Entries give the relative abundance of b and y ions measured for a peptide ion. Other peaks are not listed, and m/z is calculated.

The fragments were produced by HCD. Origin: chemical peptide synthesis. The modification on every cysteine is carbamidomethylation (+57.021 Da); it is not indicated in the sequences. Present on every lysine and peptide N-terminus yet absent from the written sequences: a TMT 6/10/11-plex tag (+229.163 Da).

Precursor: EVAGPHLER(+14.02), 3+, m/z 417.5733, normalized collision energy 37
189.135,33% [y1]
284.664,29% [y4^2+]
318.177,17% [y2]
333.190,11% [y5^2+]
359.213,43% [b1]
361.701,7% [y6^2+]
397.219,9% [y7^2+]
410.729,6% [b6^2+]
431.261,60% [y3]
446.754,2% [y8^2+]
458.281,50% [b2]
529.318,34% [b3]
568.320,39% [y4]
586.340,100% [b4]
665.373,6% [y5]
683.393,2% [b5]
722.394,8% [y6]
793.432,6% [y7]
892.500,2% [y8]

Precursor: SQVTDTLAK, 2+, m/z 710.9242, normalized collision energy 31
317.202,23% [b1]
376.276,41% [y1]
445.261,34% [b2]
447.313,31% [y2]
544.329,47% [b3]
560.397,10% [y3]
645.377,12% [b4]
661.445,100% [y4]
760.404,94% [b5]
776.472,18% [y5]
861.452,15% [b6]
877.519,45% [y6]
974.536,23% [b7]
976.588,26% [y7]
1045.573,28% [b8]
1104.646,19% [y8]

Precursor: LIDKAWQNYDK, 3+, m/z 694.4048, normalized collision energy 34
343.254,41% [b1]
376.276,100% [y1]
456.338,17% [b2]
464.815,22% [b4^2+]
491.303,24% [y2]
500.334,40% [b5^2+]
571.365,70% [b3]
593.373,42% [b6^2+]
654.366,22% [y3]
657.403,40% [b7^2+]
714.424,27% [b8^2+]
755.925,54% [y8^2+]
768.409,31% [y4]
795.956,8% [b9^2+]
813.438,11% [y9^2+]
853.469,34% [b10^2+]
869.980,19% [y10^2+]
896.468,16% [y5]
928.623,2% [b4]
999.660,5% [b5]
1082.547,9% [y6]
1153.584,6% [y7]
1185.740,2% [b6]
1313.798,1% [b7]

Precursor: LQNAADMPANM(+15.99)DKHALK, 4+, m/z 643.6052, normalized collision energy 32
343.254,5% [b1]
349.232,5% [y4^2+]
352.243,16% [y5^3+]
376.276,16% [y1]
471.313,11% [b2]
489.360,21% [y2]
527.860,21% [y5^2+]
533.641,74% [y10^3+]
560.397,16% [y3]
577.321,26% [y11^3+]
585.356,42% [b3]
615.664,5% [y12^3+]
639.343,37% [y13^3+]
656.393,21% [b4]
658.892,11% [y7^2+]
671.341,11% [b14^3+]
695.020,11% [b15^3+]
715.913,16% [y8^2+]
727.430,11% [b5]
751.432,21% [y9^2+]
799.958,84% [y10^2+]
842.457,100% [b6]
865.478,11% [y11^2+]
922.992,11% [y12^2+]
973.497,37% [b7]

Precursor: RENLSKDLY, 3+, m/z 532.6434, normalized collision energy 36
182.081,80% [y1]
193.639,20% [b1^2+]
258.161,40% [b2^2+]
295.165,20% [y2]
315.182,80% [b3^2+]
415.240,40% [b5^2+]
515.314,40% [b2]
593.869,20% [b6^2+]
629.357,60% [b3]
651.383,100% [b7^2+]
767.450,40% [y4]
854.482,60% [y5]

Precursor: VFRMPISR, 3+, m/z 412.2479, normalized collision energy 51
175.119,100% [y1]
262.151,35% [y2]
316.708,33% [b3^2+]
329.239,94% [b1]
375.235,16% [y3]
472.288,28% [y4]
476.307,27% [b2]
603.328,9% [y5]

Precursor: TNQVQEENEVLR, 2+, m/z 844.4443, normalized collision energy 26
175.119,100% [y1]
288.203,15% [y2]
331.218,60% [b1]
387.271,55% [y3]
445.261,31% [b2]
516.314,10% [y4]
573.319,50% [b3]
630.357,58% [y5]
672.388,73% [b4]
759.400,52% [y6]
800.446,50% [b5]
888.442,26% [y7]
929.489,60% [b6]
1016.501,56% [y8]
1058.532,61% [b7]
1115.569,33% [y9]
1172.574,10% [b8]
1243.628,20% [y10]
1301.617,44% [b9]
1357.671,41% [y11]
1400.686,31% [b10]
1513.770,36% [b11]